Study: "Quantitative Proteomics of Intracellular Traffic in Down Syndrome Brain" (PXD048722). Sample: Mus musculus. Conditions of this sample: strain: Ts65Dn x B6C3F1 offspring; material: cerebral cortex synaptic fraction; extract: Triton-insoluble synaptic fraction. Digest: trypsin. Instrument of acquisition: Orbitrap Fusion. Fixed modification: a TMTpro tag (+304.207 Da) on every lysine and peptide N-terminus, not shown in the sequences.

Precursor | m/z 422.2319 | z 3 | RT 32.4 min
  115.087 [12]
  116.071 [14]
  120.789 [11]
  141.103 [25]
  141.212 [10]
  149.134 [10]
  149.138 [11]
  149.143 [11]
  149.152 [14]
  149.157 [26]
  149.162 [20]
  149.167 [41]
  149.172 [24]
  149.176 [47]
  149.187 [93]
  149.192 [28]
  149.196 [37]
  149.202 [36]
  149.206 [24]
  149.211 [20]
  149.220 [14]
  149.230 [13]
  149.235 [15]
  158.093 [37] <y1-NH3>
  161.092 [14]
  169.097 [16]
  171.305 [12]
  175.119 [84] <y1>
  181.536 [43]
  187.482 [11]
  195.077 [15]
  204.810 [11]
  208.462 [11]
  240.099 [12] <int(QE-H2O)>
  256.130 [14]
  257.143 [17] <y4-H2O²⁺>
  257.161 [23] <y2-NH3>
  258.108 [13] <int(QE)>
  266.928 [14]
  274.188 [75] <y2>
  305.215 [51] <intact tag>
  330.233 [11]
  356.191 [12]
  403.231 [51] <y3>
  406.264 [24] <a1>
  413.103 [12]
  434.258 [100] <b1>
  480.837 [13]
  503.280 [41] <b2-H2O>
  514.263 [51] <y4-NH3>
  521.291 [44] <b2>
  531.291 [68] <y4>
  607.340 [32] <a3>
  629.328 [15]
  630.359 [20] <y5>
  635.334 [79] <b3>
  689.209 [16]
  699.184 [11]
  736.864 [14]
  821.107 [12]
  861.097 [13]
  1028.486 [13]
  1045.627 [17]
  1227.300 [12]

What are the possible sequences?
ESNVQEVR [secure]